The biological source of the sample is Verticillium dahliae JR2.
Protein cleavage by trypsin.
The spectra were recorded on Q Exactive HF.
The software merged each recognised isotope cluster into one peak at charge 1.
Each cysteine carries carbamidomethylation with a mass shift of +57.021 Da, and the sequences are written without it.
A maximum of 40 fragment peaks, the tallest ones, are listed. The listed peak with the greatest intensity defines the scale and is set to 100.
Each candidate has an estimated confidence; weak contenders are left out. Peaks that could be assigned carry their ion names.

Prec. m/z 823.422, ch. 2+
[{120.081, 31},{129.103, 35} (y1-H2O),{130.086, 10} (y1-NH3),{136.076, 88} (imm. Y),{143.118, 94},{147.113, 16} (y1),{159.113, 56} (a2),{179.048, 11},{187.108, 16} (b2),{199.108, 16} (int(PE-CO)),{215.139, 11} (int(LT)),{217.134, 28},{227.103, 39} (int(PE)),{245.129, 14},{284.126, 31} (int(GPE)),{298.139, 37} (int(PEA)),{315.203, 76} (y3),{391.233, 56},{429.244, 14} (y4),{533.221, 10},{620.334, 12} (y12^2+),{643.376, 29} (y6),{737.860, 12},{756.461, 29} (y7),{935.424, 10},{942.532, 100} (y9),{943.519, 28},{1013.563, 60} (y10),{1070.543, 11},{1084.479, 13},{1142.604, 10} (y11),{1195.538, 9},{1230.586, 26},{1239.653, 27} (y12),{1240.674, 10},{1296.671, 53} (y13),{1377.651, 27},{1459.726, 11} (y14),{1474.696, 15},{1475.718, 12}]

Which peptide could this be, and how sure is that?
SVYGPEAGELTLNPAK
ID confidence: high, 99%

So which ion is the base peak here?
The identity of the m/z 942.532 peak is y9: the last 9 residues (GELTLNPAK), charge 1+.

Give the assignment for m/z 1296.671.
It is y13 at m/z 1296.671: the last 13 residues (GPEAGELTLNPAK), charge 1+.

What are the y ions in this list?
y1, y3, y4, y6, y7, y9, y10, y11, y12, y13 and y14.

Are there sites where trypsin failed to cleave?
None present.